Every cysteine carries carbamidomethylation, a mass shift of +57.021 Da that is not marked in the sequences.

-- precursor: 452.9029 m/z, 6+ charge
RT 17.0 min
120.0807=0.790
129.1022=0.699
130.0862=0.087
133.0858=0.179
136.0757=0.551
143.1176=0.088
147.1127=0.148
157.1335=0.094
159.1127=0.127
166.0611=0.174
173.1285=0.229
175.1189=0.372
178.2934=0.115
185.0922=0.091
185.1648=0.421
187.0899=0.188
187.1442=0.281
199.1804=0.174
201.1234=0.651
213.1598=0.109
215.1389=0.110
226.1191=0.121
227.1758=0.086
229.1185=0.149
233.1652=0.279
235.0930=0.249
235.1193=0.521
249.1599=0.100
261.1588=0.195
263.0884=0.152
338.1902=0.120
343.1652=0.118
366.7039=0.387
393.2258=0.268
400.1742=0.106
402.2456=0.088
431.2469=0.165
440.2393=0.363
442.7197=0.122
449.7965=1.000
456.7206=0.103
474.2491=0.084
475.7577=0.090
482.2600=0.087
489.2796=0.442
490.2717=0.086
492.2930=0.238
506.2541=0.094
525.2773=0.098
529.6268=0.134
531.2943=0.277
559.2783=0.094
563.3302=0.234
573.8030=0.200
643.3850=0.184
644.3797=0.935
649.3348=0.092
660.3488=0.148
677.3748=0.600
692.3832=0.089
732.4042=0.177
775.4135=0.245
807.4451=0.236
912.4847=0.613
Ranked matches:
1. MEKGEHSIVYLKPSYAFGSVGKER	90%
PTMs: none | Backbone bonds with an ion: 11 of 23 | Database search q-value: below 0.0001 | From protein: Peptidyl-prolyl cis-trans isomerase FKBP4 (Fkbp4, P30416) | Residues: 211-234 | Order taken from the database: M1-K3, G4-S7, Y10-K12, P13-Y15, S19-V20, G21-E23
Peak assignments: y1 +R 175.1189 | y4 +GKE 489.2796 | y6^2+ +SV 338.1902 | y7 +G 732.4042 | y7^2+ 366.7039 | y8^2+ +F 440.2393 | y9^2+ +A 475.7577 | y12^2+ +PSY 649.3348 | y21^3+ 775.4135 | b7^2+ 400.1742 | b8^2+ +I 456.7206 | b9^2+ +V 506.2541 | imm F 120.0807 | imm Y 136.0757

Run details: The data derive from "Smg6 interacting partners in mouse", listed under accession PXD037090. Organism: Mus musculus. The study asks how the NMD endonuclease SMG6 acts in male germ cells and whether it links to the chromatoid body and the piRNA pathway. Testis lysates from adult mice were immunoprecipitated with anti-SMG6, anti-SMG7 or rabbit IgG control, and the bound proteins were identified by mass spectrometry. The sample: material: chromatoid body from testis; genotype: Smg6 germ-cell conditional knockout (Ngn3-Cre); extract: DDX4 immunoprecipitation (chromatoid body isolation). Proteolysis: trypsin. Fragmentation was carried out by HCD, with LTQ Orbitrap Elite as the instrument.